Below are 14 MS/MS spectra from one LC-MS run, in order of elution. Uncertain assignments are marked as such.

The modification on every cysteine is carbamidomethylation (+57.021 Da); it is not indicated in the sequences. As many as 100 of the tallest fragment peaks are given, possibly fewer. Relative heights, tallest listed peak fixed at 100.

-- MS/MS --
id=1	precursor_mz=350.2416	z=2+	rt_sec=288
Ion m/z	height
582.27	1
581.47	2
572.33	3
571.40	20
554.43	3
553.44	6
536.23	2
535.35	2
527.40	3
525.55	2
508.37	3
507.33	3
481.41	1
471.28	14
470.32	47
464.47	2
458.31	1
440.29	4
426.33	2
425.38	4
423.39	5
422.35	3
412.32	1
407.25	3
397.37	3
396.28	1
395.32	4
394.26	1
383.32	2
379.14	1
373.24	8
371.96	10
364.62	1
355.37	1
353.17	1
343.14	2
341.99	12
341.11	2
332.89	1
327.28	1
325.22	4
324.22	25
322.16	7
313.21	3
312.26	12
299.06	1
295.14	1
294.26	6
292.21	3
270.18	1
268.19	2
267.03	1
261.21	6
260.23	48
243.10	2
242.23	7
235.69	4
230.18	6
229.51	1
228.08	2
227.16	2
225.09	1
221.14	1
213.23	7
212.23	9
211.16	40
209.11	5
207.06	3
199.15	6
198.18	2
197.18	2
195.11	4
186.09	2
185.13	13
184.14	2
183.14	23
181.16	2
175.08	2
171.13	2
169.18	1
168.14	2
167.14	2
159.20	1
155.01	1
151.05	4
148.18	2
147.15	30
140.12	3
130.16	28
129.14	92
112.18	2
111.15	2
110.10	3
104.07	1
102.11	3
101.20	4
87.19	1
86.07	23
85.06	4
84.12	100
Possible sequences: none found
Measured neutral mass: 698.469 Da

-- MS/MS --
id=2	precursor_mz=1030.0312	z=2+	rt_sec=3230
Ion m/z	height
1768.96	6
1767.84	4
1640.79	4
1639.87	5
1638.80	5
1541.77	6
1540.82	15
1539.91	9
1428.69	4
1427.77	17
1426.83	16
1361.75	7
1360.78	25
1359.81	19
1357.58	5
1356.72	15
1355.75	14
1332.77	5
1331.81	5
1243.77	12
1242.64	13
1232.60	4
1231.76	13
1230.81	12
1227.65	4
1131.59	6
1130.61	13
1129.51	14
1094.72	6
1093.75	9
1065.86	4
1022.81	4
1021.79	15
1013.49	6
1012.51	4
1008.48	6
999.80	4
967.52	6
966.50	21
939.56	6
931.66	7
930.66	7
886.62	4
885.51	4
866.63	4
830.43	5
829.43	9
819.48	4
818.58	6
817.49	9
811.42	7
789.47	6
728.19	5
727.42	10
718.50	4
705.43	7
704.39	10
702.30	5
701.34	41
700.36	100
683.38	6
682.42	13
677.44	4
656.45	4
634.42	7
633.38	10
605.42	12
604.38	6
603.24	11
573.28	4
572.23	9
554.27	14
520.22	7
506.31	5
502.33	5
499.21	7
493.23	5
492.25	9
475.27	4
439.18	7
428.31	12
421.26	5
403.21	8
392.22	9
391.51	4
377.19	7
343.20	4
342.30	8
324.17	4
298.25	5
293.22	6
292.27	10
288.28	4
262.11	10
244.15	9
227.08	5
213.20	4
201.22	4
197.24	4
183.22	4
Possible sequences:
1. KYEVLALLYHEPPEDDK [probable, 90%]
Calculated monoisotopic mass: 2058.0310 Da
Explained intensity: 55%
Measured neutral mass: 2058.048 Da
Assignments:
y6: 700.36
y6 iso1: 701.34
y8: 966.50
b11: 1359.81
y12 iso1: 1427.77
y12: 1426.83
y9: 1129.51
y11: 1355.75
y6-H2O: 682.42
y10: 1242.64
a5: 605.42
b10: 1230.81
y10 iso1: 1243.77
y5: 603.24
b5: 633.38
y2: 262.11
b2: 292.27
b6: 704.39
y7: 829.43
y2-H2O: 244.15
b7: 817.49
y13: 1539.91
b9: 1093.75
b3-H2O: 403.21
y7-H2O: 811.42
y3: 377.19
b8: 930.66
b4: 520.22
b7 iso1: 818.58
a7: 789.47
y8 iso1: 967.52
y5 iso1: 604.38
b9 iso1: 1094.72
b4-H2O: 502.33
b3: 421.26
y4: 506.31
y7 iso1: 830.43
a11: 1331.81

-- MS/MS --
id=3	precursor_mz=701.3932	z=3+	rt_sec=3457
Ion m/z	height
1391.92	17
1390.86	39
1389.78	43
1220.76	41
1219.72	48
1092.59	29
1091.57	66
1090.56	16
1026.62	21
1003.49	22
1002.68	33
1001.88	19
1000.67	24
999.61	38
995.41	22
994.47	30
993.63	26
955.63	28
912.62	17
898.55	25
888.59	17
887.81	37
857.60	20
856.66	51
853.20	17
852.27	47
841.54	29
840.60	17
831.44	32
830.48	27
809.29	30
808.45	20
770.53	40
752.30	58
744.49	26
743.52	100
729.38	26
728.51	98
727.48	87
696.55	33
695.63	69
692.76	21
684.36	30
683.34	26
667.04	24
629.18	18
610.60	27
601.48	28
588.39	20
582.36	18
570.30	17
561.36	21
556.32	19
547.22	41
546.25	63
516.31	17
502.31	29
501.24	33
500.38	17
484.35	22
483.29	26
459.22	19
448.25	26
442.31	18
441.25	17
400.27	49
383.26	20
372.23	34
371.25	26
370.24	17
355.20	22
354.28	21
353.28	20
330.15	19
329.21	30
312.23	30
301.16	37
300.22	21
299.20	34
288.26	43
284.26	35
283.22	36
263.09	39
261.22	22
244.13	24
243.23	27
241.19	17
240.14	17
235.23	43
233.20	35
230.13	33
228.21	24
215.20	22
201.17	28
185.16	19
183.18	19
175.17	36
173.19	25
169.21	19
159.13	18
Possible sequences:
1. VNNASLIGLGYTQTLRPGVK at M+1 [probable, 90%]
Calculated monoisotopic mass: 2100.1691 Da
Explained intensity: 25%
Measured neutral mass: 2101.158 Da (M+1 peak)
Assignments:
y13 2+: 695.63
y14 2+: 752.30
y4: 400.27
y11: 1219.72
y16 2+: 852.27
y13: 1389.78
y11 iso1: 1220.76
y7: 770.53
y13 iso1: 1390.86
y9: 999.61
y17 2+: 887.81
y11-H2O 2+: 601.48
y11 2+: 610.60
a4: 371.25
y8: 898.55
y9 iso1: 1000.67
y2-H2O: 228.21
y12 2+: 667.04
y4-NH3: 383.26
y15 2+: 808.45
y5: 556.32
y9 2+: 500.38

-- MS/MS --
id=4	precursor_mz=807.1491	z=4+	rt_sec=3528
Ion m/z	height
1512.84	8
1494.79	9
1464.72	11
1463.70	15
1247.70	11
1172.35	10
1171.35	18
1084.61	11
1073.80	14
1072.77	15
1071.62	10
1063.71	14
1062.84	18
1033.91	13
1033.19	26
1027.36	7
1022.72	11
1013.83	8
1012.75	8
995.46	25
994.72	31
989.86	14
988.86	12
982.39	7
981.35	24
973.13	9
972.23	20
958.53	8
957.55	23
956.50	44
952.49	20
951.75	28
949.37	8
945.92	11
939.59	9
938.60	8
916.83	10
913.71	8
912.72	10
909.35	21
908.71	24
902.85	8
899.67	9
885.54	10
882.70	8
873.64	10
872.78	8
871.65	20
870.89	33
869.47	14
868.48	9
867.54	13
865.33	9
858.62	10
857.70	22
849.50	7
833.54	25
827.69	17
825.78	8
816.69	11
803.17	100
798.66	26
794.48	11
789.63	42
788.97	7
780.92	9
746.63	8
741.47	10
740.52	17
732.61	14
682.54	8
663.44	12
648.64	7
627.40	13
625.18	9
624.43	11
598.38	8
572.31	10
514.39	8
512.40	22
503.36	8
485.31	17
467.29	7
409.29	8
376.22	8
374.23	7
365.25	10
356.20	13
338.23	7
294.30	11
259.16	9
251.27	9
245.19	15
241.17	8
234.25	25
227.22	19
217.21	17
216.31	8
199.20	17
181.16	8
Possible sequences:
1. EDEELLRPVTTTQHLSEYKSELDFMSK [confident, 99%]
Calculated monoisotopic mass: 3224.5547 Da
Explained intensity: 45%
Measured neutral mass: 3224.567 Da
Assignments:
y8: 956.50
y22 3+: 870.89
y25 3+: 994.72
y24 3+: 951.75
y26 3+: 1033.19
y2: 234.25
y23 3+: 908.71
y8 iso1: 957.55
y14 2+: 857.70
y4: 512.40
y16 2+: 972.23
b2-H2O: 227.22
y20 2+: 1171.35
a2 or y2-NH3: 217.21
y6: 740.52
b4-H2O: 485.31
b2: 245.19
y12: 1463.70
y7: 869.47
y12 2+: 732.61
b7-H2O or b22 3+: 867.54
y5: 627.40
b3-H2O: 356.20
y12 iso1: 1464.72
y17 2+: 1022.72
y10 2+: 624.43
y9: 1084.61
y10: 1247.70
b7: 885.54
y14 3+: 572.31
b18 2+: 1071.62
y3: 365.25
y6 iso1: 741.47
y8-H2O: 938.60
y2-H2O: 216.31
b14 2+: 825.78
b4: 503.36
b13: 1512.84
b5-H2O: 598.38
y16 3+: 648.64
b3: 374.23
y13 2+: 788.97

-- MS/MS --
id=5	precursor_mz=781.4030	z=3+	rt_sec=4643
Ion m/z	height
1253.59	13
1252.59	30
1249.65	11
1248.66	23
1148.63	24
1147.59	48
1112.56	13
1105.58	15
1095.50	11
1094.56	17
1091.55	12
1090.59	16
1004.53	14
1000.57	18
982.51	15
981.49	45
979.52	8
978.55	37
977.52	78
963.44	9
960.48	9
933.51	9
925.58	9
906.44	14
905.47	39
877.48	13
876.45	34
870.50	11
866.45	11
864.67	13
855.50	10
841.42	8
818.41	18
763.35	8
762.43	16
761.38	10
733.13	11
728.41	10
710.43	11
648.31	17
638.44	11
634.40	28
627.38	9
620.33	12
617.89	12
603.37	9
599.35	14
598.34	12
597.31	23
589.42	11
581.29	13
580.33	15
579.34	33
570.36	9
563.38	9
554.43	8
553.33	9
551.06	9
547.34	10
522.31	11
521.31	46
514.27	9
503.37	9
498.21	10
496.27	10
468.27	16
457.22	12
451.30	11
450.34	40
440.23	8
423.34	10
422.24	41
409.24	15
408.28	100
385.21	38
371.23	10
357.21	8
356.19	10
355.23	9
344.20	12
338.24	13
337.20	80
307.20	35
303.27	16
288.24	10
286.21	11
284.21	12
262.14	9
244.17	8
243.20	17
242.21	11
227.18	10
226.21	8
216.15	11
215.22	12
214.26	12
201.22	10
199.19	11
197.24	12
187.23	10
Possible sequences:
1. EPQIEPTADLTGITNQLITCK [confident, 99%]
Calculated monoisotopic mass: 2341.1835 Da
Explained intensity: 54%
Measured neutral mass: 2341.187 Da
Assignments:
y3: 408.28
b3-H2O: 337.20
y8: 977.52
y10: 1147.59
y4: 521.31
b9: 981.49
b4-H2O: 450.34
y8 iso1: 978.55
y2: 307.20
y7: 876.45
b5-H2O: 579.34
b12: 1252.59
y5: 634.40
y10 iso1: 1148.63
b5: 597.31
y11: 1248.66
b10: 1094.56
y6: 762.43
y9: 1090.59
b4: 468.27
b9 iso1: 982.51
y3 iso1: 409.24
y7 iso1: 877.48
b12 iso1: 1253.59
y9 iso1: 1091.55
b4-H2O iso1: 451.30
b10 iso1: 1095.50
b8: 866.45
y11 iso1: 1249.65
y4 iso1: 522.31
b2: 227.18
b3: 355.23
y8-NH3: 960.48
b9-H2O: 963.44
a4: 440.23
y6 iso1: 763.35

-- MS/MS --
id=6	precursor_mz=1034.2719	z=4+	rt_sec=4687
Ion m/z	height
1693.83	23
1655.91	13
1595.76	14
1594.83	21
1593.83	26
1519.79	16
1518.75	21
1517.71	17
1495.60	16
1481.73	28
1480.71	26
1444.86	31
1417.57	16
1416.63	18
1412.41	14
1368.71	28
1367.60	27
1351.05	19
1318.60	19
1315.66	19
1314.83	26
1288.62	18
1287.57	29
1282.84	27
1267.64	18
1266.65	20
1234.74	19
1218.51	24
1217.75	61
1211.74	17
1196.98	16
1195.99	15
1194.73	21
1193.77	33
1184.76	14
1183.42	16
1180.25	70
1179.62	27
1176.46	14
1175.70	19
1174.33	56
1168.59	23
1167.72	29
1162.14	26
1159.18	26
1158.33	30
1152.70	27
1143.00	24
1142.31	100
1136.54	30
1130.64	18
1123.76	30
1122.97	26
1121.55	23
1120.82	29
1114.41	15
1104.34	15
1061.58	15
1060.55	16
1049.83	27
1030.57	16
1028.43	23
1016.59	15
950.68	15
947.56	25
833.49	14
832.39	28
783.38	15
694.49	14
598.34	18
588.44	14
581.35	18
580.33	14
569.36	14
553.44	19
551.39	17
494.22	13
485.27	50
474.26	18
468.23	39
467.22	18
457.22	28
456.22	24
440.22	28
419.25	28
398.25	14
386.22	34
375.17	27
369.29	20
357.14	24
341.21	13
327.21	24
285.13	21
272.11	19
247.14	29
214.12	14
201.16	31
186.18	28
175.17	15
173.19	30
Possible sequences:
1. SLANVILGGYGTTSTAGGKPM(+15.99)EISGTHTEINLDNAIDMIR [confident, 99%]
Calculated monoisotopic mass: 4133.0409 Da
Explained intensity: 35%
Measured neutral mass: 4133.058 Da
Assignments:
y33 3+: 1142.31
y35 3+: 1217.75
b5: 485.27
b5-NH3: 468.23
b4: 386.22
y21 2+: 1193.77
b2: 201.16
a2: 173.19
y11: 1287.57
y3: 419.25
y7: 832.39
b24-H2O 2+: 1152.70
y30 3+: 1049.83
b30 2+: 1480.71
y24 2+: 1314.83
y8: 947.56
b3: 272.11
y11 iso1: 1288.62
b5-H2O: 467.22
y12: 1416.63
b6-NH3: 581.35
y8 2+: 474.26
b6: 598.34
y13: 1517.71
y9: 1060.55
y12 iso1: 1417.57
y1: 175.17
y17 2+: 950.68
b6-H2O: 580.33
y7 iso1: 833.49

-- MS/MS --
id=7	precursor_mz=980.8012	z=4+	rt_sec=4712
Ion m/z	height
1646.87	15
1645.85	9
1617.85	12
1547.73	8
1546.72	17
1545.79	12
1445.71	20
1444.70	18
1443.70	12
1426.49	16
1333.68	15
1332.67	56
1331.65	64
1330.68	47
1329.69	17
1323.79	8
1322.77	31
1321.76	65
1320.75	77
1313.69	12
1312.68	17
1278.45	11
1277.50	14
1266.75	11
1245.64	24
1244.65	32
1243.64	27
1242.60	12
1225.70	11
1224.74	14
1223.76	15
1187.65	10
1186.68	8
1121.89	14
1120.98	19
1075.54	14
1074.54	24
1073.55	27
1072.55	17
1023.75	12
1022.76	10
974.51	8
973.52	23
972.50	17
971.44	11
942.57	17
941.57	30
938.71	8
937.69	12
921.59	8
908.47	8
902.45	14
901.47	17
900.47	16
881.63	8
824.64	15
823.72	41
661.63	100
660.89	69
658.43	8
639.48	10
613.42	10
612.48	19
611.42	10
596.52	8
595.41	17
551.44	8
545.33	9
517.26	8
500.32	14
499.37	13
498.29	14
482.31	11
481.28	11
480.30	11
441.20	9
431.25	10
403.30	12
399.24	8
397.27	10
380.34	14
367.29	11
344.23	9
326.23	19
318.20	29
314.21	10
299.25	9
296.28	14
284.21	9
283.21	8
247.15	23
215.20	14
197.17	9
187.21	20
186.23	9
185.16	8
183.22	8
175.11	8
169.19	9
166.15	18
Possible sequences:
1. VM(+15.99)AINLAGVGKPSLPSEPVVALDPIDPPGKPEVINITR [probable, 90%]
Calculated monoisotopic mass: 3919.1493 Da
Explained intensity: 28%
Measured neutral mass: 3919.176 Da
Assignments:
y12: 1320.75
y12 2+: 660.89
y12 iso1: 1321.76
y15 2+: 823.72
y8: 941.57
b3: 318.20
b2: 247.15
y21 2+: 1120.98
y11 2+: 612.48
b29 2+: 1426.49
y11: 1223.76
y11 iso1: 1224.74
y24 2+: 1277.50
y17 2+: 937.69
b4: 431.25
y19 2+: 1022.76
y15: 1645.85
b5: 545.33
b6: 658.43
b24 2+: 1186.68
y1: 175.11

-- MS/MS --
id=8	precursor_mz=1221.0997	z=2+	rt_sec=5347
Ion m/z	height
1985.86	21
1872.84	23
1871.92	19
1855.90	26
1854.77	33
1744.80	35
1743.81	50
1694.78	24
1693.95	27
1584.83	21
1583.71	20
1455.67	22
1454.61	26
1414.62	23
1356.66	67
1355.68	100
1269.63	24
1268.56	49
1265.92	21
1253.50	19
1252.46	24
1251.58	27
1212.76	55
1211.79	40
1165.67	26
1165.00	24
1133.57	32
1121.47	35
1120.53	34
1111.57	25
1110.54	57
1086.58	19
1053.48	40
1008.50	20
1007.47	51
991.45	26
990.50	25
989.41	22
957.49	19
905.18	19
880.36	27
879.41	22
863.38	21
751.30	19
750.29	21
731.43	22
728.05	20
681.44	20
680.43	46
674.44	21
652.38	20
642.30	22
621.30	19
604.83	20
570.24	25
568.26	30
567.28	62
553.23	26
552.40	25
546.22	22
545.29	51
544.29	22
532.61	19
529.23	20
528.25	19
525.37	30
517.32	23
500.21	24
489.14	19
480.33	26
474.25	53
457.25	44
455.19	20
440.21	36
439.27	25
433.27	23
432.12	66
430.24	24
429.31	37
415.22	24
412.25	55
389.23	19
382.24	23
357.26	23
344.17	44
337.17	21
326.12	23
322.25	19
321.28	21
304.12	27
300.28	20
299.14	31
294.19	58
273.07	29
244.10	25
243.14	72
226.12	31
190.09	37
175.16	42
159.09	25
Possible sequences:
1. GTNALLQCEVSGTGPFEISWFK [confident, 99%]
Calculated monoisotopic mass: 2440.1733 Da
Explained intensity: 39%
Measured neutral mass: 2440.185 Da
Assignments:
y12: 1355.68
y12 iso1: 1356.66
y4: 567.28
y2: 294.19
y9: 1110.54
y15: 1743.81
y11: 1268.56
y5: 680.43
b5: 457.25
b4: 344.17
y8: 1053.48
b5-NH3: 440.21
y15 iso1: 1744.80
y4 iso1: 568.26
b3: 273.07
y11-NH3: 1251.58
b6-NH3: 553.23
y13: 1454.61
y3: 480.33
b5-H2O: 439.27
b6: 570.24
b6-H2O: 552.40
y9 iso1: 1111.57
y11 iso1: 1269.63
y11-NH3 iso1: 1252.46
b4-H2O: 326.12
y16 iso1: 1872.84
y13 iso1: 1455.67
y14 iso1: 1584.83
y14: 1583.71
y13 2+: 728.05
b10: 1086.58
y16: 1871.92

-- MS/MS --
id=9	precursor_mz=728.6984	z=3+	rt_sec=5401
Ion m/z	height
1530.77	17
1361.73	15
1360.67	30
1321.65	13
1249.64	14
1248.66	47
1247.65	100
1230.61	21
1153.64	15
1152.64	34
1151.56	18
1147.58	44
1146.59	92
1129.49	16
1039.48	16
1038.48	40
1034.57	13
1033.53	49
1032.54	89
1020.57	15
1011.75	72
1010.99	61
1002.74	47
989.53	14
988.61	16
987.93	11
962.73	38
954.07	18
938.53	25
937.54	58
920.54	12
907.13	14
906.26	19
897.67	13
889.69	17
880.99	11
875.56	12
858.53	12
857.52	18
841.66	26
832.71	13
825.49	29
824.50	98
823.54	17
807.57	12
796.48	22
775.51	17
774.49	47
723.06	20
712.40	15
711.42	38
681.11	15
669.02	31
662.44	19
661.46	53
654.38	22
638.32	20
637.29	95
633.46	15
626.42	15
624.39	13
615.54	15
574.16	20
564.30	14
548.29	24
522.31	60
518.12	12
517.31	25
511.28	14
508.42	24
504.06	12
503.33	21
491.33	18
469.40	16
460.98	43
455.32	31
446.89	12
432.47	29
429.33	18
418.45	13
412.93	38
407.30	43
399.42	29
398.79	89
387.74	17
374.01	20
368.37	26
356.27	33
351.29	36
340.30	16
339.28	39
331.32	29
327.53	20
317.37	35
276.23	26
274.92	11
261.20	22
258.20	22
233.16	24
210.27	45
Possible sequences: no confident match
Measured neutral mass: 2183.073 Da

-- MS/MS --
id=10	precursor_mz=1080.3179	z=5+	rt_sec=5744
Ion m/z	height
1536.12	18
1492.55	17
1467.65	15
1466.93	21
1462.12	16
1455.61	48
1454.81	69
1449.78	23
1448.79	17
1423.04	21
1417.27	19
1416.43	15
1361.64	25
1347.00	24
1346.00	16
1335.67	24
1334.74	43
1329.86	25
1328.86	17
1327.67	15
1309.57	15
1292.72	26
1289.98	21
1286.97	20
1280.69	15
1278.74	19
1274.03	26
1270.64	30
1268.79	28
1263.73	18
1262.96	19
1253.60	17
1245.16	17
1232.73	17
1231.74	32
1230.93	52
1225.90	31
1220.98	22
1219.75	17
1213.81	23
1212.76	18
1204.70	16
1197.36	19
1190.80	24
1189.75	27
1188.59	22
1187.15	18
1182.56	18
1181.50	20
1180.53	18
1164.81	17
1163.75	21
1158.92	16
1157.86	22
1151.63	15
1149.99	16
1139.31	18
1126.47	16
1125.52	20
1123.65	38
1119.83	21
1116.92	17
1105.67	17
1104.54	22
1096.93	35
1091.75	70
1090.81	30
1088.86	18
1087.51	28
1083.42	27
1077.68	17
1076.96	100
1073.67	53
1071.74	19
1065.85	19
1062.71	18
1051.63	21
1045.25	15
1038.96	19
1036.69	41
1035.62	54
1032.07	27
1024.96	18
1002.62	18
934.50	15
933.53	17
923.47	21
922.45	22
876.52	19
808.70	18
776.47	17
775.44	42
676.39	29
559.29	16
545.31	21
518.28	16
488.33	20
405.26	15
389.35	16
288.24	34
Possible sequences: no confident match
Measured neutral mass: 5396.553 Da

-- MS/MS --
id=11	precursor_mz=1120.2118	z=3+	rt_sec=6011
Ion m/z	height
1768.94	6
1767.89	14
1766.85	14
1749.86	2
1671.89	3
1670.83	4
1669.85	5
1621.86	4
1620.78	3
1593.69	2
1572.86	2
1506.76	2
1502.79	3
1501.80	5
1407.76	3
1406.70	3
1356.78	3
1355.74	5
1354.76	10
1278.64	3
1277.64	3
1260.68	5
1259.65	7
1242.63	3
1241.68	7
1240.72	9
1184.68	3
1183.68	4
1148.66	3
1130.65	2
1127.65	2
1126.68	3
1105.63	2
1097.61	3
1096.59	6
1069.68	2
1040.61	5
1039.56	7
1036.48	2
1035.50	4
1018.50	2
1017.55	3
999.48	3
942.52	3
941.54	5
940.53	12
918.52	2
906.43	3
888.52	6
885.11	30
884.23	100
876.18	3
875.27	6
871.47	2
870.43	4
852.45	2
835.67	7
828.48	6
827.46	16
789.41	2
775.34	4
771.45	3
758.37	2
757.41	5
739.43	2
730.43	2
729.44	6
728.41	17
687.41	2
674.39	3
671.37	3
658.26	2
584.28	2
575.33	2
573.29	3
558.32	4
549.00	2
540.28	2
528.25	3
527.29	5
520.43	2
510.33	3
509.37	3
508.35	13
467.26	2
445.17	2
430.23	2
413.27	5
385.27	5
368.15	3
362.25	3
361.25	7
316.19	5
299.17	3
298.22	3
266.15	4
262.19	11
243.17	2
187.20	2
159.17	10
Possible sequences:
1. VTDTSSTTIELEWEPPAFNGGGEIVGYFVDK [probable, 90%]
Calculated monoisotopic mass: 3357.5929 Da
Explained intensity: 63%
Measured neutral mass: 3357.614 Da
Assignments:
y17 2+: 884.23
y6: 728.41
y7: 827.46
y17 iso1: 1767.89
y17: 1766.85
y4: 508.35
y8: 940.53
y2: 262.19
Imm-W: 159.17
y13: 1354.76
y12: 1240.72
y3: 361.25
y12 iso1: 1241.68
b12-H2O: 1259.65
y7 iso1: 828.48
y6 iso1: 729.44
b9-H2O: 888.52
y14: 1501.80
b3: 316.19
y13 iso1: 1355.74
y8 iso1: 941.54
y16: 1669.85
b12-H2O iso1: 1260.68
y16 iso1: 1670.83
y11: 1183.68
b10: 1035.50
y10: 1126.68
b3-H2O: 298.22
b10-H2O: 1017.55
y14 iso1: 1502.79
y4 iso1: 509.37
y5: 671.37
y11 iso1: 1184.68
b6-H2O: 573.29
b12: 1277.64
b9: 906.43
b11: 1148.66
b7-H2O: 674.39
b10-H2O iso1: 1018.50
b10 iso1: 1036.48
b11-H2O: 1130.65
y15: 1572.86
y9: 1069.68
y10 iso1: 1127.65

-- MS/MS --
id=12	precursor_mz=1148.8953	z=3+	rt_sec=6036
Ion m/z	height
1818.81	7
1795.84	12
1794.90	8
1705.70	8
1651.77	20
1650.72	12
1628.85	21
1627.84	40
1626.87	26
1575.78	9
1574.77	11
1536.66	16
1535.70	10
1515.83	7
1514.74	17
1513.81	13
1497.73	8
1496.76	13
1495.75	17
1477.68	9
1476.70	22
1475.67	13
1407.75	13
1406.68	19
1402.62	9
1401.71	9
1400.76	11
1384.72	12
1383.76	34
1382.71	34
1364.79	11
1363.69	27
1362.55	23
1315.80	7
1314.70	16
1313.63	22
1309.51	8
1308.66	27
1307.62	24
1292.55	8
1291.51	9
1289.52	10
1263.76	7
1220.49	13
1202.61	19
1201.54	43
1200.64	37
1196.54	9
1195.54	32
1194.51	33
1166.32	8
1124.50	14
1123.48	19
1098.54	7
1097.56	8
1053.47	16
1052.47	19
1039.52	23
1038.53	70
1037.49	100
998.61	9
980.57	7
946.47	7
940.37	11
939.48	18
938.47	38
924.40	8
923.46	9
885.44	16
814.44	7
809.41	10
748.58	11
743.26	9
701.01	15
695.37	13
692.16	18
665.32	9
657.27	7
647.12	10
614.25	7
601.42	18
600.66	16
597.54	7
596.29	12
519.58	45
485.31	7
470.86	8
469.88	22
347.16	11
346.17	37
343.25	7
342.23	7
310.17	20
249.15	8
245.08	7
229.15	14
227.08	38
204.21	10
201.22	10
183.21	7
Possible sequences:
1. HLDTEVNEVYISLLPAPPDPEEEEEAAIVEP [confident, 99%]
Calculated monoisotopic mass: 3443.6508 Da
Explained intensity: 39%
Measured neutral mass: 3443.664 Da
Assignments:
b9: 1037.49
b9 iso1: 1038.53
b9 2+: 519.58
b8: 938.47
b10: 1200.64
b12-NH3: 1383.76
b12-H2O: 1382.71
b14: 1626.87
b8 2+: 469.88
b11: 1313.63
b19 2+: 1052.47
b8 iso1: 939.48
b13-H2O: 1495.75
b11 iso1: 1314.70
b12 2+: 701.01
b6: 695.37
b13: 1513.81
y15: 1650.72
b5: 596.29
b12-NH3 iso1: 1384.72
b12: 1400.76
y14-H2O: 1535.70
b7: 809.41
b12 iso1: 1401.71
b16: 1794.90
y10-H2O: 1097.56
y2: 245.08
b11 2+: 657.27
y17: 1818.81
b17 2+: 946.47

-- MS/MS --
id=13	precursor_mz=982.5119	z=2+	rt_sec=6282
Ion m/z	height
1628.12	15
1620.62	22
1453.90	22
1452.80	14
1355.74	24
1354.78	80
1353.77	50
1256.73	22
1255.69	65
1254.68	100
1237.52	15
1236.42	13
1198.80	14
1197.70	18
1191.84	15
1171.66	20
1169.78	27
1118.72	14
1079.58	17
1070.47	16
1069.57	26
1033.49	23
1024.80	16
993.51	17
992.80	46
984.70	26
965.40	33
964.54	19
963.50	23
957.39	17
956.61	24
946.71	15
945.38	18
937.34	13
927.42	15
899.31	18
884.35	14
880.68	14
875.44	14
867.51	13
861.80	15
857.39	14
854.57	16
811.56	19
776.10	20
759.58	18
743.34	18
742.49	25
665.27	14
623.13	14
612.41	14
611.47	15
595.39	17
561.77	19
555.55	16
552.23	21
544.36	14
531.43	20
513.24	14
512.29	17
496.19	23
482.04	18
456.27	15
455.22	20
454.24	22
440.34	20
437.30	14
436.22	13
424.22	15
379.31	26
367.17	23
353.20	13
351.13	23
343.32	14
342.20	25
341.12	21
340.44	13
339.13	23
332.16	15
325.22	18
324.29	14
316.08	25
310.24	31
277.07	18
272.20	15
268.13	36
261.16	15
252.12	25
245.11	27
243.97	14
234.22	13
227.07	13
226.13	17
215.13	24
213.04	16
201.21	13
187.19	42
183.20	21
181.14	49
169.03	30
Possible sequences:
1. DVEPAVVGQLVDFVYTGR [confident, 99%]
Calculated monoisotopic mass: 1963.0051 Da
Explained intensity: 25%
Measured neutral mass: 1963.009 Da
Assignments:
y11: 1254.68
y11 iso1: 1255.69
y12: 1353.77
a2: 187.19
y9: 1069.57
y6: 742.49
a3: 316.08
y8: 956.61
b2: 215.13
y4: 496.19
y10: 1197.70
b5: 512.29
y5: 595.39
y9 iso1: 1070.47
b6: 611.47
y16 2+: 875.44
y7: 857.39
y10 iso1: 1198.80
y13: 1452.80

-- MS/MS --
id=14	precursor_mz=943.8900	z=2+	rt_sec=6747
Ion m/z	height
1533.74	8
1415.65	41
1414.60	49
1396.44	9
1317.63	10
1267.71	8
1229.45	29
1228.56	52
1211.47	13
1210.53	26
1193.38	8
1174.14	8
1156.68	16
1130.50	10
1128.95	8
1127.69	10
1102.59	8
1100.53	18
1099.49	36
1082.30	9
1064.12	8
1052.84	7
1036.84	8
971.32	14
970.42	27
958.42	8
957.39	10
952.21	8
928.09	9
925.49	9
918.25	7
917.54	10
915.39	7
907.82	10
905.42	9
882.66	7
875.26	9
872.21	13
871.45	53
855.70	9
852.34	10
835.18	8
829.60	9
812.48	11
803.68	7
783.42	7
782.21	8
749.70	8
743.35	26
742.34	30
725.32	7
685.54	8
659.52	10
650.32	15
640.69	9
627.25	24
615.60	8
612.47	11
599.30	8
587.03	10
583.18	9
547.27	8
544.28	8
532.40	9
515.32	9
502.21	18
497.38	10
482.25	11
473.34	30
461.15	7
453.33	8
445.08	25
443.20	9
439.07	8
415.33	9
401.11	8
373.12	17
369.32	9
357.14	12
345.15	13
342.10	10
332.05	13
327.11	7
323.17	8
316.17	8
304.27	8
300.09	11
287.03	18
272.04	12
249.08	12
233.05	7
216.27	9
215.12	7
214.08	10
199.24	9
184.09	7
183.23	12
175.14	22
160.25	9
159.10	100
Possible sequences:
1. (+42.01)-MLWWEEVEDCYER [confident, 99%]
Calculated monoisotopic mass: 1885.7651 Da
Explained intensity: 42%
Measured neutral mass: 1885.765 Da
Assignments:
Imm-W: 159.10
y6: 871.45
y9: 1228.56
y10: 1414.60
y10 iso1: 1415.65
y8: 1099.49
y5: 742.34
b3: 473.34
y9 iso1: 1229.45
y7: 970.42
y9-H2O: 1210.53
y4: 627.25
y1: 175.14
y8 iso1: 1100.53
y7 iso1: 971.32
b6: 917.54
y2: 304.27
y5-NH3: 725.32

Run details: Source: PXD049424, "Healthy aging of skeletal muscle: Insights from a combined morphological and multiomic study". The sample was prepared from Homo sapiens. Sample conditions: material: skeletal muscle biopsy; clinical group: healthy (no neuromuscular disorder); extract: whole tissue protein lysate, tryptic digest. Proteolysis was carried out with trypsin. Precursors were fragmented using HCD; instrument: Orbitrap Fusion Lumos. Expect fragment mass errors of up to 0.5 m/z.